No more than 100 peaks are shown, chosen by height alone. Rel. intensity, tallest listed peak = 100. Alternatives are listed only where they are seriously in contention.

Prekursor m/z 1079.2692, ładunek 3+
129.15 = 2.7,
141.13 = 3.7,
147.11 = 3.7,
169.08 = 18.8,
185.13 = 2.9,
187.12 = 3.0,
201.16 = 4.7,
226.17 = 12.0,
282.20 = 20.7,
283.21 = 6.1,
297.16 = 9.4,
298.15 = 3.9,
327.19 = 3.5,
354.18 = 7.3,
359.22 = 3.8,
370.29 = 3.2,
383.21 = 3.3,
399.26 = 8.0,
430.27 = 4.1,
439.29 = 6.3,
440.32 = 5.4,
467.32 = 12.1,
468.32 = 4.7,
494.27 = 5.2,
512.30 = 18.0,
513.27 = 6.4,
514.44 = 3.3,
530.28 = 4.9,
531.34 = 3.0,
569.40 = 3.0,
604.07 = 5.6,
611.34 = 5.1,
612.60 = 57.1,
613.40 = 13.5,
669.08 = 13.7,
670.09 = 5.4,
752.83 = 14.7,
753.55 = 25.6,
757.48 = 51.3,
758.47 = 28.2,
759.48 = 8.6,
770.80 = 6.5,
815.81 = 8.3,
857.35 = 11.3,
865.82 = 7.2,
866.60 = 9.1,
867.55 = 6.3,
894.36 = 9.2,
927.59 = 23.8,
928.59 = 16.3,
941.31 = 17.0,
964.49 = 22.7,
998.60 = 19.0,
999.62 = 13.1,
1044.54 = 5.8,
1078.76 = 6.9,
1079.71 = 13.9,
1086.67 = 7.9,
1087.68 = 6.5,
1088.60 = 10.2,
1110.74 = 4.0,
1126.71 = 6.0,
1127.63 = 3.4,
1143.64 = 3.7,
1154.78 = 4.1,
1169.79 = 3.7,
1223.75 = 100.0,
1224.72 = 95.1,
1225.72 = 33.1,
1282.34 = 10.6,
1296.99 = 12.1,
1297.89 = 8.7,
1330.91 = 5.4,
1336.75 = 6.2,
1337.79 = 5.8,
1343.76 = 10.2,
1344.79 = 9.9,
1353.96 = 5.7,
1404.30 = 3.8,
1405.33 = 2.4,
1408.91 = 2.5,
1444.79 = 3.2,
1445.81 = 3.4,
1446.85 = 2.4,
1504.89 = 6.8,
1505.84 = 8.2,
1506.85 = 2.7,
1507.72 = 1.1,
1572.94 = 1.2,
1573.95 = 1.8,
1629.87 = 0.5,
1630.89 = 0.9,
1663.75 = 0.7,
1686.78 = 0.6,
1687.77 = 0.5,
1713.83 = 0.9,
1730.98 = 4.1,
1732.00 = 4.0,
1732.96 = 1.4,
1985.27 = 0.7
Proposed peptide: ISVETISSLRGSITQGTPALPQAGIPTEALVK isolated at M+1
Assignment confidence: weak
Competing matches: ISVETISSLRGSITQGTPALPQ(deam)AGIPTEALVK (very weak); ISVETISSLRGSITQ(deam)GTPALPQAGIPTEALVK (very weak)
Protein: Nuclear receptor corepressor 1 (Ncor1, Q60974); Species: Mus musculus
Ions assigned under the best match:
- 129.15: y1-H2O
- 147.11: y1
- 201.16: b2
- 282.20: b3-H2O
- 359.22: y3
- 430.27: y4
- 512.30: b5-H2O
- 513.27: b5-H2O 13C
- 530.28: b5
- 612.60: y12++
- 669.08: y13++
- 752.83: y15++
- 757.48: y7
- 758.47: y7 13C
- 815.81: b16++
- 857.35: b17-H2O++ or b17-NH3++
- 927.59: y9
- 928.59: y9 13C
- 941.31: b19-H2O++
- 998.60: y10
- 999.62: y10 13C
- 1086.67: b10
- 1087.68: b10 13C
- 1143.64: b11
- 1154.78: b23++
- 1223.75: y12
- 1224.72: y12 13C
- 1296.99: y26++
- 1336.75: y13
- 1337.79: y13 13C
- 1343.76: b13
- 1344.79: b13 13C
- 1444.79: b14
- 1445.81: b14 13C
- 1504.89: y15
- 1572.94: b15
- 1629.87: b16
- 1730.98: b17
- 1732.00: b17 13C

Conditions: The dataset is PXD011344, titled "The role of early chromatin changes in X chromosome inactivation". Species of origin: Mus musculus. Experimental condition: strain: TX1072 female embryonic stem cell line or derived clone; material: embryonic stem cell nuclear extract; extract: anti-FLAG immunoprecipitation, on-bead digest. Enzyme used for proteolysis: trypsin. Peptides were fragmented with HCD and the spectra were recorded on Orbitrap Fusion. Fragment m/z values are accurate only to about 0.5.